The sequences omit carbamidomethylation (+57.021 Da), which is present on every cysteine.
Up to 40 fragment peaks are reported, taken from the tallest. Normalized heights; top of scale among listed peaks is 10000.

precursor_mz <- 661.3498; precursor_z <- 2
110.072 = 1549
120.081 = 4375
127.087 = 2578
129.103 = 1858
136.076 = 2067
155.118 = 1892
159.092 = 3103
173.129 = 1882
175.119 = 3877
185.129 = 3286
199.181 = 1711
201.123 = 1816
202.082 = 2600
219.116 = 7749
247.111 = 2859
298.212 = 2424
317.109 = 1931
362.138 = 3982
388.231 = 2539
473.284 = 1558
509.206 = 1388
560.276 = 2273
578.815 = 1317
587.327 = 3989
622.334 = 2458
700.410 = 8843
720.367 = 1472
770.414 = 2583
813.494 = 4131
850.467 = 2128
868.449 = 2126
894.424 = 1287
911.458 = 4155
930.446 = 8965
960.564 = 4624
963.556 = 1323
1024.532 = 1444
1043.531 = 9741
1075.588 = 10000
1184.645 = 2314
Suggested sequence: M(+15.99)VDFILNAQVR, probability 99%
Error: -0.7 ppm
Matched intensity: 43%
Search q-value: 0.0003
Precursor neutral mass: 1320.685 Da
Stretches of unproven order: M1-V2, A8-V10
Annotation:
1075.588  y9
700.410  y6
219.116  a2
960.564  y8
120.081  immonium F
813.494  y7
587.327  y5
362.138  b3
175.119  y1
247.111  b2
473.284  y4
509.206  b4

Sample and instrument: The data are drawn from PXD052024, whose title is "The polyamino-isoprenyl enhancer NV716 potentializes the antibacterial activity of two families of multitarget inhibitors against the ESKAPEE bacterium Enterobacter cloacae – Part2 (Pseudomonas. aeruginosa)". The sample was sourced from Pseudomonas aeruginosa BWHPSA046. Conditions of this sample: strain: PAO1; material: total cell lysate; extract: streptavidin enrichment of desthiobiotin-clicked proteins. Cleaved with trypsin. Run on Q Exactive Plus. Fragment m/z values are singly charged equivalents where a charge could be assigned, and as recorded otherwise.